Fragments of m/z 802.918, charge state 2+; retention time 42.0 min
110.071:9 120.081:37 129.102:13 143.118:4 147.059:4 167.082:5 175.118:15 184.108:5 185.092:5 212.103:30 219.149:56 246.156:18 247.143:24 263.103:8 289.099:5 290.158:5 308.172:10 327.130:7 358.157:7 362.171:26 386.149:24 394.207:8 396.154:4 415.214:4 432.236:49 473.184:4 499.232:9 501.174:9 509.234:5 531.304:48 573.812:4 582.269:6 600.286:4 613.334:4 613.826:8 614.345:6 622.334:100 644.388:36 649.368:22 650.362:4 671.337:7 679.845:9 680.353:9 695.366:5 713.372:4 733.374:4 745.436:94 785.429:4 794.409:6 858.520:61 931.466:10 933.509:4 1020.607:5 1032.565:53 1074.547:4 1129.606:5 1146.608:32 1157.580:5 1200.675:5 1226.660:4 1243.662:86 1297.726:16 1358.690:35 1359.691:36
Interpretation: VFDPNC[+71.0371]LTIVWAR (high, 90%)
PTMs: propionamide on C6
Share of listed intensity explained: 82%
Backbone bonds with an ion: 11 of 12
Protein: Alpha-glucan phosphorylase (Amuc_0235, B2UMC9)
Location: 344-356
Neutral mass: 1603.821 Da
Order taken from the database: V1-F2
Fragment ions: 120.081 -> imm. F, 175.118 -> y1, 184.108 -> internal-PN-CO, 212.103 -> internal-PN, 219.149 -> a2, 246.156 -> y2, 247.143 -> b2, 263.103 -> internal-FD, 289.099 -> internal-NC[+71.0371], 327.130 -> internal-DPN, 362.171 -> b3, 386.149 -> internal-PNC[+71.0371], 432.236 -> y3, 499.232 -> internal-PNC[+71.0371]L, 501.174 -> internal-DPNC[+71.0371], 531.304 -> y4, 573.812 -> y9++, 613.334 -> y10-H2O++, 613.826 -> y10-NH3++, 622.334 -> y10++, 644.388 -> y5, 671.337 -> y11-NH3++, 679.845 -> y11++, 680.353 -> y11++ isotope, 745.436 -> y6, 794.409 -> parent-NH3++, 858.520 -> y7, 1032.565 -> y8, 1146.608 -> y9, 1243.662 -> y10, 1358.690 -> y11, 1359.691 -> y11 isotope

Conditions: Species: Akkermansia muciniphila ATCC BAA-835. The protease here was trypsin. The peptide ions were fragmented by HCD; the mass spectrometer was Orbitrap Exploris 480.